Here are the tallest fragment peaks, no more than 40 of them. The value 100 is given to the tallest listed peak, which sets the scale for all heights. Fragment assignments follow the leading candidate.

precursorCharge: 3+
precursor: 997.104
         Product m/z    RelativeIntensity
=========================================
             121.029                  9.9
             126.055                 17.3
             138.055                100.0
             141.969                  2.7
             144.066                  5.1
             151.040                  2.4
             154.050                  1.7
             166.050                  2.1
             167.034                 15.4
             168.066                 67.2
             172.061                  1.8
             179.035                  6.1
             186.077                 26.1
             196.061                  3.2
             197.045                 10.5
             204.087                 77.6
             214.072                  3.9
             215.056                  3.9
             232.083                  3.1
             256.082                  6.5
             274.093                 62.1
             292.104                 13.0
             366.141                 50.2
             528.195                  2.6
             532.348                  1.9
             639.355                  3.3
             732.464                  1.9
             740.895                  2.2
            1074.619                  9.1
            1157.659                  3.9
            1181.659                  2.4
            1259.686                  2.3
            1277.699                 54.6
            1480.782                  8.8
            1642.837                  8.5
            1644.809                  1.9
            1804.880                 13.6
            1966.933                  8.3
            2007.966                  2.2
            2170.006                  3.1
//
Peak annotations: 138.06: oxonium HexNAc fragment | 144.07: oxonium HexNAc fragment | 168.07: oxonium HexNAc-2H2O | 186.08: oxonium HexNAc-H2O | 204.09: oxonium HexNAc | 274.09: oxonium NeuAc-H2O | 292.10: oxonium NeuAc | 366.14: oxonium HexHexNAc | 528.20: oxonium Hex2HexNAc | 532.35: y5 | 639.36: Y1++ | 732.46: y7 | 740.90: Y2++ | 1074.62: Y0 | 1277.70: Y1 | 1480.78: Y2 | 1642.84: Y3 | 1804.88: Y4 | 1966.93: Y5
Match: LN(+1913.68)DTVGVTKK isolated at M+1
ID confidence: high, 90%
PTMs: an N-glycan of composition HexNAc4Hex5NeuAc1 on N2
Elemental formula: C119H202N18O69
Intensity explained: 83%
Cleavages seen: 2 of 9
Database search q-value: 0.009
Organism: Homo sapiens

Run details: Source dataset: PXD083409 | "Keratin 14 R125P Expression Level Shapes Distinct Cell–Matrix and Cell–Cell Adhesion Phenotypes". Origin (species): Homo sapiens. Sample details: material: integrin adhesion complexes from keratinocytes; time: 72 h culture; extract: DTBP-crosslinked integrin adhesion complex isolation, in-gel trypsin digestion. The protease used was trypsin. The measurements were made on Q Exactive HF.